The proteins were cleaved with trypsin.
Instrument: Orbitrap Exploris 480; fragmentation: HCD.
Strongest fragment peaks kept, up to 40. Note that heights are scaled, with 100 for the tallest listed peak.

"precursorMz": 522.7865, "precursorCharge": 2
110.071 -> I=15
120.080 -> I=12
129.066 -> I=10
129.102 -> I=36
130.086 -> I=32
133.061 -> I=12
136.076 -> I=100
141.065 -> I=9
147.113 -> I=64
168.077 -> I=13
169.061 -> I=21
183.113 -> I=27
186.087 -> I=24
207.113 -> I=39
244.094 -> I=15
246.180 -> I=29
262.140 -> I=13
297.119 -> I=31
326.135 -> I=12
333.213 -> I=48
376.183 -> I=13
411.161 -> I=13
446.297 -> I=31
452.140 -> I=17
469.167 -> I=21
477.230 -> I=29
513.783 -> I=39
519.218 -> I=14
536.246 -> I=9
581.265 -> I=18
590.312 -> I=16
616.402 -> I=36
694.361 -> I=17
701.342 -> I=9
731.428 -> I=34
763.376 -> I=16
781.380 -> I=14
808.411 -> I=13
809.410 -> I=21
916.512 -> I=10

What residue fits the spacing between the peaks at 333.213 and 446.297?
The gap equals 113.084 and corresponds to leucine or isoleucine (L/I), which has a residue mass of 113.084.

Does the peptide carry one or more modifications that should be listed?
No, nothing to report.

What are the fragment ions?
147.11: y(1)
246.18: y(2)
333.21: y(3)
446.30: y(4)
616.40: y(6)
731.43: y(7)
916.51: y(9)
186.09: b(2)
129.10: y(1)-H2O
130.09: y(1)-NH3
168.08: b(2)-H2O
169.06: b(2)-NH3
297.12: b(3)-NH3
411.16: b(4)-H2O
469.17: b(5)-NH3
581.27: b(6)-H2O
781.38: b(8)-H2O
513.78: parent-H2O++
244.09: internal QD

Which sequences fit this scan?
QGQDGLLSVK, 99%

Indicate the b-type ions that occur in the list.
b2.